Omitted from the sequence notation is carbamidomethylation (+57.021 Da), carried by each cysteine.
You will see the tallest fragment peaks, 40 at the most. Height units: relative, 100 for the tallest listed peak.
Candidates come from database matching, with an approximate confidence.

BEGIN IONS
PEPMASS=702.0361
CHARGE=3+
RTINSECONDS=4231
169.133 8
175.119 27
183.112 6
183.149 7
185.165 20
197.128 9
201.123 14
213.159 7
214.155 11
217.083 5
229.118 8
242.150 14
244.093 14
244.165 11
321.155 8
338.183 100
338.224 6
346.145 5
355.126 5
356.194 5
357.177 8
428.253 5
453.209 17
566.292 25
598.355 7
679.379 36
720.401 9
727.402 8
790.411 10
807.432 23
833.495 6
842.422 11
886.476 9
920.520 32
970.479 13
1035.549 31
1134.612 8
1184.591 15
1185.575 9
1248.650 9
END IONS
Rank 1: VKAEGLEDQVDLQLLDYR
Estimated confidence: very strong, 99%
Mods: none
Formula: C92H150N24O32
Matched intensity: 77%
Bonds covered: 13 of 17
Measured neutral mass: 2103.086 Da
Residues whose order the peaks leave open: V1-E4, G5-L6
Assignments: {"175.119": "y(1)+", "338.183": "y(2)+", "453.209": "y(3)+", "566.292": "y(4)+", "679.379": "y(5)+", "807.432": "y(6)+", "920.520": "y(7)+", "1035.549": "y(8)+", "1134.612": "y(9)+", "428.253": "b(4)+", "598.355": "b(6)+", "727.402": "b(7)+", "842.422": "b(8)+", "970.479": "b(9)+", "1184.591": "b(11)+", "321.155": "y(2)-NH3+", "790.411": "y(6)-NH3+", "201.123": "int DL-CO", "214.155": "int LQ-CO", "229.118": "int DL", "242.150": "int LQ", "244.093": "int DQ", "357.177": "int DLQ"}

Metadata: Enzyme: trypsin. How were the spectra acquired? On Q Exactive, using HCD.